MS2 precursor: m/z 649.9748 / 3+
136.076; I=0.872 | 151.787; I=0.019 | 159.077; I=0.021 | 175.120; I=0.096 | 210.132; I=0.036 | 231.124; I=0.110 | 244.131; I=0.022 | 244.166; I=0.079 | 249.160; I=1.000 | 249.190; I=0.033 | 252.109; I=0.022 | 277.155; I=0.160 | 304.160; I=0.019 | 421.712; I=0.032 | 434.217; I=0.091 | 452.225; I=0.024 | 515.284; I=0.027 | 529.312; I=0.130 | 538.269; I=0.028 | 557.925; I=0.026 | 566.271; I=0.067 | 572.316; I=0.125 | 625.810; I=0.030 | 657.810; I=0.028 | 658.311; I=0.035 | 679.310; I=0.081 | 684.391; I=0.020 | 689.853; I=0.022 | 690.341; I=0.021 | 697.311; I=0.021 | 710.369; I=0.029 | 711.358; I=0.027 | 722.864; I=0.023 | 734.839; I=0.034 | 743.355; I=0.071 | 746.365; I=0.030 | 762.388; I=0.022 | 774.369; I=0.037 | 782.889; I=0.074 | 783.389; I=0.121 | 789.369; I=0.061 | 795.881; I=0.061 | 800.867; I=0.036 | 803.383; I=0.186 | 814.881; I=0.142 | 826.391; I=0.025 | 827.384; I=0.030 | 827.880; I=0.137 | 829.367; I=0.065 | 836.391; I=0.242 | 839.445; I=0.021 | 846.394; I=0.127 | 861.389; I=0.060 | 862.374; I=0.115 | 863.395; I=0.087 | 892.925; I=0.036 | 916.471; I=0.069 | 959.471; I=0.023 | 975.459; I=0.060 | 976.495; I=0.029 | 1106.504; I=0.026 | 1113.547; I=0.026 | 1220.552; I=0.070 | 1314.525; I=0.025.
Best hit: YIADKHNM(ox)LGGC(cam)PK(carb)ER
Confidence: 85%
Not ruled out: none of these, 15%
Calculated monoisotopic mass: 1946.9091 Da
Precursor mass error: -3.3 ppm
Explained intensity: 63%
Bond coverage: 13 of 15
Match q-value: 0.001
From protein: Glutathione S-transferase class-mu 26 kDa isozyme (P08515)
Position in protein: 74-89
Species: Schistosoma japonicum
Observed mass: 1946.903 Da
Order not fixed by the main ion series: G11-C12, P13-K14
Peaks accounted for: 175.120 -> y1 +R, 304.160 -> y2 +E, 572.316 -> y4 +PK(carb), 789.369 -> y6 +GC(cam), 846.394 -> y7 +G, 959.471 -> y8 +L, 1106.504 -> y9 +M(ox), 1220.552 -> y10 +N, 679.310 -> y11++ +H, 743.355 -> y12++ +K, 800.867 -> y13++ +D, 836.391 -> y14++ +A, 557.925 -> y14+++, 892.925 -> y15++ +I, 277.155 -> b2 +YI, 421.712 -> b7++, 829.367 -> y7-NH3, 734.839 -> y12-NH3++, 827.384 -> y14-H2O++, 827.880 -> y14-NH3++, 710.369 -> b6-H2O, 711.358 -> b6-NH3, 249.160 -> a2, 244.131 -> int(DK), 252.109 -> int(HN), 452.225 -> int(ADKH), 136.076 -> immonium Y

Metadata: Sample species: Homo sapiens. enzyme=trypsin. Instrument: Q Exactive; fragmentation: HCD.